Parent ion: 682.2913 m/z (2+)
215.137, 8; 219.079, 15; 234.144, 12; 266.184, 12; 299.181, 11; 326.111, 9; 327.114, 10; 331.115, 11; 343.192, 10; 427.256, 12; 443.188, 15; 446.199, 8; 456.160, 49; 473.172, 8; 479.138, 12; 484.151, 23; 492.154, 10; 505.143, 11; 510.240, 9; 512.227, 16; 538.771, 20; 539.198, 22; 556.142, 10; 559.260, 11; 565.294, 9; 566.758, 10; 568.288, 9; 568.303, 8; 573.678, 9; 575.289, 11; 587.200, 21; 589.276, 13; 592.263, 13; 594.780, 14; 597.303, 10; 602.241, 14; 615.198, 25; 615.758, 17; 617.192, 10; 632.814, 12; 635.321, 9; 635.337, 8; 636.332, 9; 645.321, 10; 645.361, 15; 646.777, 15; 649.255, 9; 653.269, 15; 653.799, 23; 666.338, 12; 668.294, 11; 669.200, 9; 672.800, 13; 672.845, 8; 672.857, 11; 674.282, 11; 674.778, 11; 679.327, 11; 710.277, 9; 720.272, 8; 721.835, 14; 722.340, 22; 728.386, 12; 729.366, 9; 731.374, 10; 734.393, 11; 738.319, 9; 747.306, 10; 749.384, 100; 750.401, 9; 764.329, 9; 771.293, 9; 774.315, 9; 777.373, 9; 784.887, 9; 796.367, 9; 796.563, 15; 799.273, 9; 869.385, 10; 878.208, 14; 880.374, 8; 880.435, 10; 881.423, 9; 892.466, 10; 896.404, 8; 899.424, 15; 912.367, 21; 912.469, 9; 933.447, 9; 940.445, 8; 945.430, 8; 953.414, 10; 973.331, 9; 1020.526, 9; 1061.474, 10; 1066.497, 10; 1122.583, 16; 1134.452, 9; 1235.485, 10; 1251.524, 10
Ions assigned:
234.144	y2
565.294	y5
566.758	y10++
587.200	a5
615.198	b5
646.777	y11++
731.374	y7-H2O
749.384	y7
912.367	b8
First choice: AC(cam)DHMPSLMSSK
Reliability: 0.99
Chemical formula: C54H90N16O19S3; Calculated monoisotopic mass: 1362.5730 Da; Error: -3.7 ppm; Share of listed intensity explained: 17%; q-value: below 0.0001; Protein's organism: Homo sapiens; Neutral mass: 1362.568 Da; Order not fixed by the main ion series: D3-M5, P6-S7, M9-S10, S11-K12

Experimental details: Organism: Homo sapiens. Proteomic and phosphoproteomic profiling of esophagogastric junction adenocarcinoma tumors and paired normal adjacent tissues from patients. The design supports tumor versus normal adjacent tissue comparisons and comparison of proteomic subtypes among tumors. Proteolytic enzyme: trypsin. Which instrument? autoflex.